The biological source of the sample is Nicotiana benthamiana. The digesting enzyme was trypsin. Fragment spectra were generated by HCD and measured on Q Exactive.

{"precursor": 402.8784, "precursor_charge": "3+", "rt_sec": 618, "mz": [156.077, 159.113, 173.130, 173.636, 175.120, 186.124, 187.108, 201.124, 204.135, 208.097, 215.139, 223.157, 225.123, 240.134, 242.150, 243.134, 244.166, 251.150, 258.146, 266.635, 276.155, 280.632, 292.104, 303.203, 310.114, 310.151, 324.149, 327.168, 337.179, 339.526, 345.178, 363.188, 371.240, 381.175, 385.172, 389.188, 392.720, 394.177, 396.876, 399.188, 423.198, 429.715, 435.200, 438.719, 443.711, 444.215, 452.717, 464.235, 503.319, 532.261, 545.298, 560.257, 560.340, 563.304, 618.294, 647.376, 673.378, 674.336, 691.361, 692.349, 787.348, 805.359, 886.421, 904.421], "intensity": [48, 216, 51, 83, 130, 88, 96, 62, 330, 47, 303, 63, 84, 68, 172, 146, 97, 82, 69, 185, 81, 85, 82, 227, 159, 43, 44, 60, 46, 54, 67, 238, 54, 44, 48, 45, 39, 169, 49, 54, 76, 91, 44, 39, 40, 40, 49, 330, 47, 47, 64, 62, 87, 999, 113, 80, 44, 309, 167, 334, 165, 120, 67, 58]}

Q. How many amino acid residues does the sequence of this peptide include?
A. The peptide is 12 residues long.

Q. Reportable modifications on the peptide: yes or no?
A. No.

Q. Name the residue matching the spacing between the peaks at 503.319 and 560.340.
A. It works out to 57.021, which fits glycine (G) (residue mass 57.021).

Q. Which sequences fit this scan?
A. {"GDHIHSGTVVGK": 0.99}

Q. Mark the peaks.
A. {"y2-H2O": 186.124, "y2-NH3": 187.108, "y2": 204.135, "int. GTV-H2O": 240.134, "int. GTV": 258.146, "b5++": 280.632, "b3-H2O": 292.104, "y3": 303.203, "b3": 310.114, "b6++": 324.149, "int. SGTV": 345.178, "y8++": 392.720, "b8-H2O++": 394.177, "precursor-H2O+++": 396.876, "b4": 423.198, "b9-H2O++": 443.711, "b9-H2O++ M+1": 444.215, "b9++": 452.717, "y5": 503.319, "a5": 532.261, "b5": 560.257, "y6": 560.340, "y7": 647.376, "b8-H2O": 787.348, "b8": 805.359, "b9-H2O": 886.421, "b9": 904.421}